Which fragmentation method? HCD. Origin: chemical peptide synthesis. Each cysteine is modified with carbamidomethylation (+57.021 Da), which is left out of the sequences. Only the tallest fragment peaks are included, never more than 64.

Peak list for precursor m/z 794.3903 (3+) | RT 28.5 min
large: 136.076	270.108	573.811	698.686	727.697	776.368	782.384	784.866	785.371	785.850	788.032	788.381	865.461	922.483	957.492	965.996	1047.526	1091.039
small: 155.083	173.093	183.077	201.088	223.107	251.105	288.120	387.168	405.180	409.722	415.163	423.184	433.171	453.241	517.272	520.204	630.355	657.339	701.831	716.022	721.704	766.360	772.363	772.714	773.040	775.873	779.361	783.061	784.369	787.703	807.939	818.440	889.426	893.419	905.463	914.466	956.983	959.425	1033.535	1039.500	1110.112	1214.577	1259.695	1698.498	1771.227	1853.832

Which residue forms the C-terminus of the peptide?
Lysine, i.e. K.

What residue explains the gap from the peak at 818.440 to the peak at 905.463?
Subtraction gives 87.023, which matches the residue mass of serine (S) (87.032).

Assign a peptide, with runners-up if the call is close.
EASYSNDNQIILQSPSSNGTKK
Probability: 99%

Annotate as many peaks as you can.
818.44	y8
409.72	y8^2
905.46	y9
453.24	y9^2
1033.54	y10
517.27	y10^2
573.81	y11^2
1259.70	y12
630.36	y12^2
807.94	y15^2
865.46	y16^2
922.48	y17^2
966.00	y18^2
1047.53	y19^2
698.69	y19^3
1091.04	y20^2
727.70	y20^3
201.09	b2
288.12	b3
956.98	y18-H2O^2
957.49	y18-NH3^2
183.08	b2-H2O
270.11	b3-H2O
433.17	b4-H2O
520.20	b5-H2O
173.09	a2
788.38	prec-H2O^3
223.11	int SY-CO
251.11	int SY
136.08	imm(Y)